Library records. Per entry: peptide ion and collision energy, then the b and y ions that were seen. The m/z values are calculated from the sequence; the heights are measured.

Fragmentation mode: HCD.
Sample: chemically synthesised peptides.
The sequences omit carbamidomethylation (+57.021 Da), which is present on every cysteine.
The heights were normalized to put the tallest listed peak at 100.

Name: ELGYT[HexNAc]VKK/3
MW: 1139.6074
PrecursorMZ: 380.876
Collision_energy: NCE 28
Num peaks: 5
147.113 80 y1
243.134 23 b2
275.208 100 y2
339.705 10 y4^2
374.276 41 y3

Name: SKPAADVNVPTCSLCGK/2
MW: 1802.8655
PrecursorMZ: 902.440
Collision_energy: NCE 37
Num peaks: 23
147.113 5 y1
204.134 11 y2
216.134 10 b2
313.187 3 b3
364.165 34 y3
477.249 12 y4
564.281 12 y5
568.265 18 y10^2
570.288 4 b6
669.357 2 b7
724.312 13 y6
783.400 4 b8
794.877 2 y15^2
825.359 8 y7
882.468 4 b9
922.412 100 y8
1021.481 12 y9
1135.523 11 y10
1234.592 5 y11
1349.619 4 y12
1420.656 3 y13
1491.693 2 y14
1588.746 2 y15

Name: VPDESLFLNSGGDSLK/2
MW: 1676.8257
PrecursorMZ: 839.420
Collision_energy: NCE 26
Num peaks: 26
147.113 12 y1
197.128 10 b2
260.197 3 y2
312.155 9 b3
347.229 13 y3
441.198 20 b4
462.256 3 y4
519.277 4 y5
528.230 15 b5
576.299 13 y6
641.314 17 b6
663.331 20 y7
777.374 45 y8
788.383 10 b7
789.886 100 y15^2
890.458 51 y9
901.467 9 b8
1015.509 3 b9
1037.526 70 y10
1150.610 23 y11
1237.642 28 y12
1331.611 5 b13
1366.685 10 y13
1481.712 23 y14
1531.728 2 b15
1578.765 5 y15

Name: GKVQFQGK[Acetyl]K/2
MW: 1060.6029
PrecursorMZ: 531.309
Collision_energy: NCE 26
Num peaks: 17
147.113 20 y1
186.124 74 b2
285.192 33 b3
317.218 8 y2
374.240 24 y3
413.251 8 b4
438.751 2 y7^2
458.256 2 b8^2
502.298 15 y4
502.798 15 y8^2
560.319 6 b5
649.367 54 y5
688.378 7 b6
745.399 2 b7
777.425 72 y6
876.494 100 y7
915.505 18 b8

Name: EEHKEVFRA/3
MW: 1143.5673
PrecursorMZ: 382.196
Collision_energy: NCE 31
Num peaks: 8
246.156 15 y2
375.219 6 y6^2
393.224 100 y3
443.748 13 y7^2
492.293 61 y4
524.246 3 b4
621.336 52 y5
749.430 24 y6

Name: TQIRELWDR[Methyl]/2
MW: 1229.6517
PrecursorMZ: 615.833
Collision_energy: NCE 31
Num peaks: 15
189.135 95 y1
230.114 32 b2
304.162 6 y2
343.198 3 b3
444.738 2 y6^2
490.241 9 y3
499.299 5 b4
501.280 3 y7^2
565.309 4 y8^2
603.325 16 y4
628.341 6 b5
732.367 18 y5
741.425 8 b6
927.505 15 b7
1042.532 100 b8